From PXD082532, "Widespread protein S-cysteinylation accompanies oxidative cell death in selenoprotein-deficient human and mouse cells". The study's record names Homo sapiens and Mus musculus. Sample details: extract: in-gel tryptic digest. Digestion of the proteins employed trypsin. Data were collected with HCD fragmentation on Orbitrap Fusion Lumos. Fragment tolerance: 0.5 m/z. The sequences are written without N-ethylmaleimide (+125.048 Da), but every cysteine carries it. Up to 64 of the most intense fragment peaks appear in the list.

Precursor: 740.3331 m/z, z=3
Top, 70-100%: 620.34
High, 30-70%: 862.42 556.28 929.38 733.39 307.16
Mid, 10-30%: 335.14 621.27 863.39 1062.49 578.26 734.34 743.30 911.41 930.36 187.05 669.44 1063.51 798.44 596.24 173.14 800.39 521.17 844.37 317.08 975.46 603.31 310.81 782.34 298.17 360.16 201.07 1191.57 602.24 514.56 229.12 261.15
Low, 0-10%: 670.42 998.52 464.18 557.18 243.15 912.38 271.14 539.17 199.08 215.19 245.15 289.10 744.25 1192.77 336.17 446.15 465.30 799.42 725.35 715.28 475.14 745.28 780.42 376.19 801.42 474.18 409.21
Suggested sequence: (+42.01)-EYFGGFGEVESIELPM(+15.99)DNK
Conf.: 0.75
Close rivals: anything else (confidence 0.25)
Peak identities:
y2-H2O: 243.15
y2: 261.15
a2: 307.16
y5 2+: 310.81
b2-H2O: 317.08
b2: 335.14
y3: 376.19
b3-H2O: 464.18
b4-H2O: 521.17
b4: 539.17
b5-H2O: 578.26
b5: 596.24
y5-H2O: 602.24
y5-NH3: 603.31
y5: 620.34
y5 isotope: 621.27
b6-H2O: 725.35
y6: 733.39
y6 isotope: 734.34
b6: 743.30
b6 isotope: 744.25
b7-H2O: 782.34
b7: 800.39
b7 isotope: 801.42
y7-H2O: 844.37
y7: 862.42
y7 isotope: 863.39
b8-H2O: 911.41
b8-H2O isotope: 912.38
b8: 929.38
b8 isotope: 930.36
y8: 975.46
y9: 1062.49
y9 isotope: 1063.51
y10: 1191.57